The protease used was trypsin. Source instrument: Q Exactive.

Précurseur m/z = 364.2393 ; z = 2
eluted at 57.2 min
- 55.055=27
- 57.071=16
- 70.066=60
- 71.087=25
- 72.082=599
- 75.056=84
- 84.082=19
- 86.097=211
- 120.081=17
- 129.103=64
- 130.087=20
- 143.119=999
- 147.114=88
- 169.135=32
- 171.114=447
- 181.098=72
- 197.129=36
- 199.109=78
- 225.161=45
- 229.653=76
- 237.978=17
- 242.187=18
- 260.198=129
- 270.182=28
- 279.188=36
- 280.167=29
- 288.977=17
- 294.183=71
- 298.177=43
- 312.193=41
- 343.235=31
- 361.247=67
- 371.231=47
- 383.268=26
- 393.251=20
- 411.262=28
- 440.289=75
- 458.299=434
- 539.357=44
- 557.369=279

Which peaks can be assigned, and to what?
  147.11 y1 +K
  260.20 y2 +I
  361.25 y3 +T
  458.30 y4 +P
  229.65 y4++
  557.37 y5 +V
  279.19 y5++
  171.11 b2 +GI
  270.18 b3 +V
  129.10 y1-H2O
  130.09 y1-NH3
  343.24 y3-H2O
  440.29 y4-H2O
  539.36 y5-H2O
  143.12 a2
  242.19 a3
  169.14 internal VP-CO
  181.10 internal PT-H2O
  197.13 internal VP
  199.11 internal PT
  280.17 internal VPT-H2O
  294.18 internal PTI-H2O
  298.18 internal VPT
  312.19 internal PTI
  411.26 internal IVPT
  70.07 Imm-P
  72.08 Imm-V
  84.08 Imm-K-NH3
  86.10 Imm-L/I

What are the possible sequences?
{"GIVPTIK": "very high"}

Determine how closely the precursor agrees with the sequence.
Calculated m/z 364.2393 implies an error of +0.1 ppm.

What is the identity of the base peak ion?
mz=143.119; ion=a2; description=the first 2 residues (GI), charge 1+, minus CO

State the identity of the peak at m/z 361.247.
The identity of the m/z 361.247 peak is y3: the last 3 residues (TIK), charge 1+.

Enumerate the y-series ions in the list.
y1, y2, y3, y4 and y5.